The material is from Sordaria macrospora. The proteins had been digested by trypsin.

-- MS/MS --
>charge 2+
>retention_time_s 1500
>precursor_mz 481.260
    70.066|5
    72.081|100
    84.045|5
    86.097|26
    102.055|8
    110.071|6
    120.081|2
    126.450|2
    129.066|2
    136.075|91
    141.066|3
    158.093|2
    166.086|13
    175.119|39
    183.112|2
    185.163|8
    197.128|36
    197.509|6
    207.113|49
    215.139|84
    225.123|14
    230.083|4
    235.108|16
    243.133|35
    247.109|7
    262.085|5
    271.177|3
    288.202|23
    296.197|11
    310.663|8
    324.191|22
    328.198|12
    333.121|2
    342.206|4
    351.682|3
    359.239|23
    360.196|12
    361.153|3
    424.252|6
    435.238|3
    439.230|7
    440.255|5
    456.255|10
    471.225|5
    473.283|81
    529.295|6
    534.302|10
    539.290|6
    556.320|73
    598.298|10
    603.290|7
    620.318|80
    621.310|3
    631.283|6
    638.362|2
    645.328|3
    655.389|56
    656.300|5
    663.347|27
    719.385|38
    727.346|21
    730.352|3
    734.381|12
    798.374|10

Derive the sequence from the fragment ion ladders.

The neutral mass of the precursor (m/z 481.260, 2+) is 960.505 Da.

y-ion ladder, read starting at the C-terminus, from H2O plus a proton (19.018):
y1 175.119: +156.101 = R
y2 288.202: +113.083 = L/I
y3 359.239: +71.037 = A
y4 473.283: +114.044 = N
y5 620.318: +147.035 = M(+15.99)
y6 719.385: +99.067 = V
Final y -> MH+: 242.13 = a gap that may be E + L/I, or K + N (this step gives no order)

b series, N-terminal residue first, counted from a proton (1.007):
b2 243.133: +242.126 = a gap that may be E + L/I, or K + N (this step gives no order)
b3 342.206: +99.073 = V

That gives {242.126}VM[Oxidation]NALR; these steps do not settle the rest. Each L may be isoleucine.

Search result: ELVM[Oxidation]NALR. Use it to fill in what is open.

242.126 = EL (calculated 242.127)
Its calculated mass is 960.506 Da, and the precursor gives 960.505.

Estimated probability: 99%
Peak identities:
mz,ion
72.081,V immonium
84.045,E-H2O immonium
86.097,L/I immonium
102.055,a1
158.093,y1-NH3
175.119,y1
215.139,a2
225.123,b2-H2O
243.133,b2
247.109,VM[Oxidation] internal
262.085,M[Oxidation]N internal
271.177,y2-NH3
288.202,y2
310.663,y5++
324.191,b3-H2O
328.198,y6-CH4SO++
333.121,M[Oxidation]NA internal
342.206,b3
351.682,y6-NH3++
359.239,y3
360.196,y6++
361.153,VM[Oxidation]N internal
456.255,y4-NH3
471.225,b4-H2O
473.283,y4
556.320,y5-CH4SO
620.318,y5
655.389,y6-CH4SO
656.300,b6-H2O
719.385,y6